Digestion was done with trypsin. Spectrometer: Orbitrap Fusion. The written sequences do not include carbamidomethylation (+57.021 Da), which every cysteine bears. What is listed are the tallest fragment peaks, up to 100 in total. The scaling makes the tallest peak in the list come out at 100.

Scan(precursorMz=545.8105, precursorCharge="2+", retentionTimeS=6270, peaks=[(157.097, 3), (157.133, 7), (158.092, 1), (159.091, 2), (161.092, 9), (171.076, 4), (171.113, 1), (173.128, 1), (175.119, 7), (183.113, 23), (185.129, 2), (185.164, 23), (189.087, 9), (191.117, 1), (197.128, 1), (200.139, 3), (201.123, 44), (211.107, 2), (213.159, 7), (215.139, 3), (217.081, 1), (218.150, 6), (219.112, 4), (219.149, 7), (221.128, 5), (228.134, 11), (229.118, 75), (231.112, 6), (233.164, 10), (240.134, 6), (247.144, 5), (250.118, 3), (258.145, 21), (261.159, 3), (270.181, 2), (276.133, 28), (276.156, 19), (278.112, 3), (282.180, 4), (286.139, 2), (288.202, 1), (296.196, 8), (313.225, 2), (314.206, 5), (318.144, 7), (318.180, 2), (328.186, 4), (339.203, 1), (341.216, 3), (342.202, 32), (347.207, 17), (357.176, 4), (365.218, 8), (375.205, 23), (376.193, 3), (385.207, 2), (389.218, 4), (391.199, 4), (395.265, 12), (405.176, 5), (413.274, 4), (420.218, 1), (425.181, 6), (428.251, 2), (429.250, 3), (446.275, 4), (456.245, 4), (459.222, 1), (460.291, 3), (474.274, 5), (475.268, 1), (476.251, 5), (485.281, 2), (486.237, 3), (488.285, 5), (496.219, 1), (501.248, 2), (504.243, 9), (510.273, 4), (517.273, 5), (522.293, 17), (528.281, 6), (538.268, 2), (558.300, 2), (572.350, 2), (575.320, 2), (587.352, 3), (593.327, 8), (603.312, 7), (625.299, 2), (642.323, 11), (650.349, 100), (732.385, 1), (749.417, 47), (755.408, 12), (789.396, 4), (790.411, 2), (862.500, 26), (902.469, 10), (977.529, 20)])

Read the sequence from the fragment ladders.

With m/z 545.8105 and charge 2+, the precursor has a neutral mass of 1089.606 Da.

y ladder from the C-terminus, baseline water + proton = 19.018:
y2 276.156: +257.138 = a gap that could be E + K, or R + T
y4 522.293: +246.137 = a gap that could be F + V
y5 593.327: +71.034 = A
y6 650.349: +57.022 = G
y7 749.417: +99.068 = V
y8 862.500: +113.083 = L/I
y9 977.529: +115.029 = D
End of the y ladder to MH+: 113.08 = L/I

Stepping through the b ions from the N-terminus, beginning from a proton (1.007):
b2 229.118: +228.111 = a gap that could be D + L/I, or E + V, or M + P
b3 342.202: +113.084 = L/I

Result: LDLVGA<gap 246.137><gap 257.138>, incomplete where a mass is shown. Leu and Ile weigh the same, so both are written L.

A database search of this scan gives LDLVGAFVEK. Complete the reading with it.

FV weighs 246.137, for the gap of 246.137.
EK weighs 257.138, for the gap of 257.138.
Peptide mass: 1089.607 Da (calculated).

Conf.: 99%
Assigned peaks: 276.156 is y(2)+, 522.293 is y(4)+, 593.327 is y(5)+, 650.349 is y(6)+, 749.417 is y(7)+, 862.500 is y(8)+, 977.529 is y(9)+, 229.118 is b(2)+, 342.202 is b(3)+, 258.145 is y(2)-H2O+, 575.320 is y(5)-H2O+, 732.385 is y(7)-NH3+, 211.107 is b(2)-H2O+, 201.123 is a(2)+, 314.206 is a(3)+, 157.097 is internal VG, 185.164 is internal LV-CO, 191.117 is internal AF-CO, 213.159 is internal LV, 219.112 is internal AF, 219.149 is internal FV-CO, 228.134 is internal VGA, 247.144 is internal FV, 270.181 is internal LVG, 276.133 is internal GAF, 318.180 is internal AFV, 328.186 is internal DLV, 341.216 is internal LVGA, 385.207 is internal DLVG
Likely co-fragmented peptide: STFLNYFAK [z=2] - 189.087 is b(2)+, 218.150 is y(2)+, 365.218 is y(3)+, 528.281 is y(4)+, 642.323 is y(5)+, 755.408 is y(6)+, 902.469 is y(7)+